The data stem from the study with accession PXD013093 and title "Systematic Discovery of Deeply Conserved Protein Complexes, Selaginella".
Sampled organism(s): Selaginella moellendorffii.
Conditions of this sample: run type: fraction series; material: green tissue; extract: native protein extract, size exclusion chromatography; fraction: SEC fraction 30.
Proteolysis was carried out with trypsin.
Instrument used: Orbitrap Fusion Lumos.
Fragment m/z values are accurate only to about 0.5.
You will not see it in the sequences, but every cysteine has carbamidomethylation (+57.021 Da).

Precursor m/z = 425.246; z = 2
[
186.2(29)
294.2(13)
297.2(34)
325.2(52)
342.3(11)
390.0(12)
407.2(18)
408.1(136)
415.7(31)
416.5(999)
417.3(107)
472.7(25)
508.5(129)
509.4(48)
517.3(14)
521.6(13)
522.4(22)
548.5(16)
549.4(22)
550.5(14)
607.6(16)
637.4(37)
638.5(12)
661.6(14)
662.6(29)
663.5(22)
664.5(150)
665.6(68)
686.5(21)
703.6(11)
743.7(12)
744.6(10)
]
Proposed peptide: ANGVTLFK
ID confidence: firm, 99%
Chemical formula: C39H64N10O11 | Calculated mass: 848.4756 Da | Residues the ladder does not order: A1-N2, G3-V4, T5-K8
Fragment matches:
* 416.5 = parent-H2O++
* 664.5 = y6+
* 508.5 = y4+
* 665.6 = y6+ isotope
* 325.2 = b4-NH3+
* 509.4 = y4+ isotope
* 186.2 = b2+
* 686.5 = b7-NH3+